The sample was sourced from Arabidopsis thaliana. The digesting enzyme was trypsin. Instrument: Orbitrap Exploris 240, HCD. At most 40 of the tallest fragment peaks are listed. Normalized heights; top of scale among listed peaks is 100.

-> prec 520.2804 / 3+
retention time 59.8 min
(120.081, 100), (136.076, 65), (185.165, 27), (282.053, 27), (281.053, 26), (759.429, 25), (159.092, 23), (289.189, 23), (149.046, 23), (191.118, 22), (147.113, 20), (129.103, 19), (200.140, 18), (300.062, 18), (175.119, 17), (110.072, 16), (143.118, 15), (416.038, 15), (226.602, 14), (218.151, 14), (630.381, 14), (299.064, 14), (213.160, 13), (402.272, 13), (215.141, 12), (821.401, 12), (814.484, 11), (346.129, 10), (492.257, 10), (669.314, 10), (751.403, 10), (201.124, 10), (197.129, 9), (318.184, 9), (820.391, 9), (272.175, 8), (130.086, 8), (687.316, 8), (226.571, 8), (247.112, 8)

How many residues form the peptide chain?
14 residues.

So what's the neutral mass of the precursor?
1557.819 Da, from (m/z − 1.00728) × 3.

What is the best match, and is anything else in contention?
* VLTEDEIEEVIAAK, 99%

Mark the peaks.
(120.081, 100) [?], (136.076, 65) [?], (185.165, 27) [a2], (282.053, 27) [?], (281.053, 26) [?], (759.429, 25) [y7], (159.092, 23) [?], (289.189, 23) [y3], (149.046, 23) [?], (191.118, 22) [?], (147.113, 20) [y1], (129.103, 19) [y1-H2O], (200.140, 18) [y2-H2O], (300.062, 18) [?], (175.119, 17) [?], (110.072, 16) [?], (143.118, 15) [?], (416.038, 15) [?], (226.602, 14) [?], (218.151, 14) [y2], (630.381, 14) [y6], (299.064, 14) [?], (213.160, 13) [b2], (402.272, 13) [y4], (215.141, 12) [?], (821.401, 12) [?], (814.484, 11) [?], (346.129, 10) [?], (492.257, 10) [?], (669.314, 10) [b6-H2O], (751.403, 10) [?], (201.124, 10) [y2-NH3], (197.129, 9) [?], (318.184, 9) [?], (820.391, 9) [?], (272.175, 8) [?], (130.086, 8) [y1-NH3], (687.316, 8) [b6], (226.571, 8) [?], (247.112, 8) [?]

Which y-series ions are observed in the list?
y1, y2, y3, y4, y6 and y7.

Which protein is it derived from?
Lycopene beta/epsilon cyclase protein (LCYB, Q0WVA1), residues 166 to 179; the same sequence is also encoded elsewhere (other genes: 5).

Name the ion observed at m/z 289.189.
The peak at m/z 289.189 belongs to y3, i.e. the last 3 residues (AAK), charge 1+.

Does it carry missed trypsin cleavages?
Zero missed sites.